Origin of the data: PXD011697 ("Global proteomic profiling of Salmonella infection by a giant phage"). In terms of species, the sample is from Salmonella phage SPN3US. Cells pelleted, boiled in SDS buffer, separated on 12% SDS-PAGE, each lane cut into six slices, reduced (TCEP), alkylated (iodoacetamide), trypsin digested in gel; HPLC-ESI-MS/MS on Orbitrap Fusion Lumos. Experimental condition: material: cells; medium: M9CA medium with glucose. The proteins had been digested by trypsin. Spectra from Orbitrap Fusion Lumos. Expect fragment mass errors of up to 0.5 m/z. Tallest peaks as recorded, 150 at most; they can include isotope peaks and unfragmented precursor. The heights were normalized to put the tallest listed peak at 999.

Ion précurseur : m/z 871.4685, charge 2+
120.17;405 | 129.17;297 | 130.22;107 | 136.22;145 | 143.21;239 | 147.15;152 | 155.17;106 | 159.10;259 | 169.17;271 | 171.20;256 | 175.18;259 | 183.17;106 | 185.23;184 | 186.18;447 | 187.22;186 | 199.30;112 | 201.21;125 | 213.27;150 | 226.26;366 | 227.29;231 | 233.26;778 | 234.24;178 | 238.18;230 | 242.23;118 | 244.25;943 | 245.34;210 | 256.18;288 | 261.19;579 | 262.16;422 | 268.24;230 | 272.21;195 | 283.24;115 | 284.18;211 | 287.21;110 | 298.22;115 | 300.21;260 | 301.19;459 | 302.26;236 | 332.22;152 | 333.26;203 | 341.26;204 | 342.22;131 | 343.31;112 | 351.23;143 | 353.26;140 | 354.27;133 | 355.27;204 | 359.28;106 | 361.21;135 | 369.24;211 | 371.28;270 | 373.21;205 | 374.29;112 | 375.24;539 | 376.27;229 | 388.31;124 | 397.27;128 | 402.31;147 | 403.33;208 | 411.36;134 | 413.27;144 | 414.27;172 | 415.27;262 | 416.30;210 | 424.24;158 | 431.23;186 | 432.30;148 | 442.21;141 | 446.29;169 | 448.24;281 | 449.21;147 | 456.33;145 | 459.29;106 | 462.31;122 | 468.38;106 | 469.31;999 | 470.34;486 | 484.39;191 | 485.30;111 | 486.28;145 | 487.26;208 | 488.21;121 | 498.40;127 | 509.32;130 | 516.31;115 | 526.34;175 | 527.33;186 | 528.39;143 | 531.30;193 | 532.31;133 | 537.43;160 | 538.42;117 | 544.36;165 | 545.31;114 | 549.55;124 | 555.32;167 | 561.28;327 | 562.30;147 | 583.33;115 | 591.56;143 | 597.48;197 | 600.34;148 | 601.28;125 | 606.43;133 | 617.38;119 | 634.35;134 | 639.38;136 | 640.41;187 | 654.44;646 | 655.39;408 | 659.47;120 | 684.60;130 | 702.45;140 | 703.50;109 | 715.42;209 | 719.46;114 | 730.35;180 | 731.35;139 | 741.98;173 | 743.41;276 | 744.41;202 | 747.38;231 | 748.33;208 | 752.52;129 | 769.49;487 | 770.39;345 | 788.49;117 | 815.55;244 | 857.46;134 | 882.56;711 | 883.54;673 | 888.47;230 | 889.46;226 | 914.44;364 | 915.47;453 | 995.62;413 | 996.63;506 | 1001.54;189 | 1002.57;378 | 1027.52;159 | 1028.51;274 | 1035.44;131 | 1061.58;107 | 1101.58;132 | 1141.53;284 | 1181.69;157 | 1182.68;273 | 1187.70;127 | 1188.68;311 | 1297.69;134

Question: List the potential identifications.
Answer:
#1 IFNADWIIDGKPQPK, very strong, 99%

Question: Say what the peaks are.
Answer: 469.31 = y4, 244.25 = y2, 233.26 = a2, 882.56 = y8, 654.44 = y6, 261.19 = b2, 375.24 = b3, 769.49 = y7, 995.62 = y9, 120.17 = imm(F), 226.26 = y2-H2O, 561.28 = b5, 129.17 = y1-H2O, 159.10 = imm(W), 747.38 = b6, 355.27 = y3-NH3, 597.48 = y5, 730.35 = b6-NH3, 446.29 = b4, 544.36 = b5-NH3, 1181.69 = y10, 147.15 = y1, 562.30 = b5 13C